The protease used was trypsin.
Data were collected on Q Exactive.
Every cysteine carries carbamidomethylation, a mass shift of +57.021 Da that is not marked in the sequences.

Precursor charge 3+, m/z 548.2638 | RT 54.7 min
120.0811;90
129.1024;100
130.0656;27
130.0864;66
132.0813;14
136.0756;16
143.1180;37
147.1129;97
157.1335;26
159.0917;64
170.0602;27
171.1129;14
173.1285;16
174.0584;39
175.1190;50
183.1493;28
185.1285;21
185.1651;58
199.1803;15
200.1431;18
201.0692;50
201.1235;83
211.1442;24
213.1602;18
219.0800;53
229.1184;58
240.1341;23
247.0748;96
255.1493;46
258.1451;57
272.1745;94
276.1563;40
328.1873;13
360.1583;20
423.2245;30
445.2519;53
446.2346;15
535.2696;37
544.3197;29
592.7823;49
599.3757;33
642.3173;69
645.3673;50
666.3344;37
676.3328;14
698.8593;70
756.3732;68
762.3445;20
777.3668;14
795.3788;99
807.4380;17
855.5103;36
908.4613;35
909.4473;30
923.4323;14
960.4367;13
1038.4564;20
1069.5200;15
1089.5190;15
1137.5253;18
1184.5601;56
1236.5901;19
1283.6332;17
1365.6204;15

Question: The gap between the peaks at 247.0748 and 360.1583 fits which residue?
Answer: The separation is 113.0835, consistent with leucine or isoleucine (L/I) at residue mass 113.0841.

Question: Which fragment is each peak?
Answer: {"147.1129": "y1+", "276.1563": "y2+", "423.2245": "y3+", "807.4380": "y6+", "535.2696": "y8++", "1184.5601": "y9+", "592.7823": "y9++", "1283.6332": "y10+", "642.3173": "y10++", "698.8593": "y11++", "756.3732": "y12++", "247.0748": "b2+", "360.1583": "b3+", "129.1024": "y1-H2O+", "130.0864": "y1-NH3+", "258.1451": "y2-H2O+", "130.0656": "y2-NH3++", "219.0800": "a2+", "328.1873": "internal-DLV", "120.0811": "F immonium"}

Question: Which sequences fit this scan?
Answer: MDLVDFDREVFEK
Reliability: confident

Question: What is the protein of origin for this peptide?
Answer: sulfate adenylyltransferase (cysN, Q0RNX8), residues 145 to 157.

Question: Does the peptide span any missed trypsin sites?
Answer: After R8; 1 in total.